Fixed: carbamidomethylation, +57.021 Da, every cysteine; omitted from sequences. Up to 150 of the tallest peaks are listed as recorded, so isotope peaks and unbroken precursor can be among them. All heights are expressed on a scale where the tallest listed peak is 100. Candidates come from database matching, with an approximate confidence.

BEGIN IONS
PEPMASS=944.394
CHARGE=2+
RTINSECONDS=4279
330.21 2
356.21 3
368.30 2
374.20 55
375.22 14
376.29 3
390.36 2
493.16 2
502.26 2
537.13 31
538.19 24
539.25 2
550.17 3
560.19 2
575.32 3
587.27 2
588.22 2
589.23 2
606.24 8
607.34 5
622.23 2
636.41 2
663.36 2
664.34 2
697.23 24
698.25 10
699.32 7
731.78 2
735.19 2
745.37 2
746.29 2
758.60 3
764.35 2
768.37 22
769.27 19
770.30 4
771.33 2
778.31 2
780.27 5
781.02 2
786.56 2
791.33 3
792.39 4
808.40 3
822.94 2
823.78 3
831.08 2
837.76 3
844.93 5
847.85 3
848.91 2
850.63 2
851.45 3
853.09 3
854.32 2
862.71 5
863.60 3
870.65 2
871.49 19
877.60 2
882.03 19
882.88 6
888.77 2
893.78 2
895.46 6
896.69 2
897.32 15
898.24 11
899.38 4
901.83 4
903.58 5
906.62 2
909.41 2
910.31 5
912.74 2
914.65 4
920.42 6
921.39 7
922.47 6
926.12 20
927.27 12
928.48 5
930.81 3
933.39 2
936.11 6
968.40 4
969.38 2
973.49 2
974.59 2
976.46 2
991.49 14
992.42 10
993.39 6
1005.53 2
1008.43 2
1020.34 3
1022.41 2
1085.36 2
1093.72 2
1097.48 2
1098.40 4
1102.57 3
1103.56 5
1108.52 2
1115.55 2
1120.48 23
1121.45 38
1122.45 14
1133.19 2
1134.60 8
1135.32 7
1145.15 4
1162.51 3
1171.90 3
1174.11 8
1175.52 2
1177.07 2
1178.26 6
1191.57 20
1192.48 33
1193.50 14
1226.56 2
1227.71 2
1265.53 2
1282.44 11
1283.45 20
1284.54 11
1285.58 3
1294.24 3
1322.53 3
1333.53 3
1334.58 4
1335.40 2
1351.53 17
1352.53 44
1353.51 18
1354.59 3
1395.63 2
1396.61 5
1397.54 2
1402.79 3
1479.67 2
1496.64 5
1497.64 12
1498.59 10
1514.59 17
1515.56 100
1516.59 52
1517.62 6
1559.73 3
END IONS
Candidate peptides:
1. EAEYIGKEAEACYPEE (confidence 90%)
Modifications: only the fixed ones
Chemical formula: C81H118N18O32S
Theoretical neutral mass: 1886.7880 Da
Matched intensity: 32%
Cleavages seen: 8 of 15
Protein match: Uncharacterized protein (A0A8W8M9W7)
Location: 335-350
Taxon: Magallana gigas
Neutral mass: 1886.773 Da
Peptide ends: one end was not made by the enzyme
Order not shown by the fragments: E1-I5, G6-K7, P14-E16
Matched peaks: 374.20 -> y3, 537.13 -> y4, 697.23 -> y5, 768.37 -> y6, 897.32 -> y7, 968.40 -> y8, 1282.44 -> y11, 606.24 -> b5, 791.33 -> b7, 920.42 -> b8, 991.49 -> b9, 1120.48 -> b10, 1191.57 -> b11, 1351.53 -> b12, 1514.59 -> b13, 356.21 -> y3-H2O, 588.22 -> b5-H2O, 1102.57 -> b10-H2O, 1103.56 -> b10-NH3, 1333.53 -> b12-H2O, 1334.58 -> b12-NH3, 1496.64 -> b13-H2O, 1497.64 -> b13-NH3, 375.22 -> y3 13C, 698.25 -> y5 13C, 898.24 -> y7 13C, 969.38 -> y8 13C, 992.42 -> b9 13C, 1335.40 -> b12-NH3 13C, 1498.59 -> b13-NH3 13C

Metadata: Species: Magallana gigas. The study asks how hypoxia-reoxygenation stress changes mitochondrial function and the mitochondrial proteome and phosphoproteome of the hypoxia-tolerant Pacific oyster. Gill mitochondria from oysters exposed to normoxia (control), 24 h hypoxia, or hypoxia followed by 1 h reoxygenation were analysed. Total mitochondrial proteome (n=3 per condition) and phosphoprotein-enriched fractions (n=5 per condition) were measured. Sample details: material: gill mitochondria; extract: phosphoprotein-enriched mitochondrial proteins. Peptides were generated by digestion with trypsin. The experiment used CID for fragmentation. Fragments were measured at unit resolution, so match them within 0.5 m/z.